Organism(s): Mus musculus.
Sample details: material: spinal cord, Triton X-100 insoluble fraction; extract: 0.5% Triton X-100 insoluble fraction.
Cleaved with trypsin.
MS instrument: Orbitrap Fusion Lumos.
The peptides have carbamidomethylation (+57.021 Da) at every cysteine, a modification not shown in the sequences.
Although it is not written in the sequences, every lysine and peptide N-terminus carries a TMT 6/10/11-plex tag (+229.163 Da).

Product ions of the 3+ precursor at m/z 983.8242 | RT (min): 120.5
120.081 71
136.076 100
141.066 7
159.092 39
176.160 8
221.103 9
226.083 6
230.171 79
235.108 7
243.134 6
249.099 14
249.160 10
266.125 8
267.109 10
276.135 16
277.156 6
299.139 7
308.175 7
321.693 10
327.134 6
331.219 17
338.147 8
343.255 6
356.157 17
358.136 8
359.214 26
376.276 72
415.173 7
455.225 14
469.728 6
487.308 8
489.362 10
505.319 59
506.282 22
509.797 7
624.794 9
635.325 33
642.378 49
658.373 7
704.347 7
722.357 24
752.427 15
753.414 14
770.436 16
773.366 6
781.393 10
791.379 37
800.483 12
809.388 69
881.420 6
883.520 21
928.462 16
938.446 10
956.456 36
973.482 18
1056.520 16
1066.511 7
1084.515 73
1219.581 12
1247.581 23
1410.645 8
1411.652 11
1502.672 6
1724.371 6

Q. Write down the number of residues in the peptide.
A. 19 residues.

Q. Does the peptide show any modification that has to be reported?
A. No reportable modification.

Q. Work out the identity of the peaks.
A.
120.08	F immonium
136.08	Y immonium
159.09	W immonium
230.17	cleaved tag
235.11	int. SF
243.13	int. LE
249.10	int. HE-H2O
249.16	int. YL-CO
266.13	int. QH
267.11	int. HE
276.14	int. FQ
277.16	int. YL
299.14	int. YY-CO
321.69	y3++
327.13	int. YY
331.22	a1
358.14	int. ENN
359.21	b1
376.28	y1
415.17	int. NNW
487.31	y2-H2O
505.32	y2
506.28	b2
635.33	b3
642.38	y3
704.35	b4-H2O
722.36	b4
752.43	y4-H2O
753.41	y4-NH3
770.44	y4
781.39	a5
791.38	b5-H2O
809.39	b5
883.52	y5
928.46	a6
938.45	b6-H2O
956.46	b6
1056.52	a7
1066.51	b7-H2O
1084.52	b7
1219.58	a8
1247.58	b8
1410.65	b9
1411.65	b9 13C

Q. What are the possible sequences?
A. EFESSFQYYLENNWLQHEK, confident, 99%

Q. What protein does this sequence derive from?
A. Small ribosomal subunit protein mS29 (Dap3, Q9ER88), residues 345 to 363.

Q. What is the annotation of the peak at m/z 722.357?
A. That peak, m/z 722.357, is b4: the first 4 residues (EFES), charge 1+.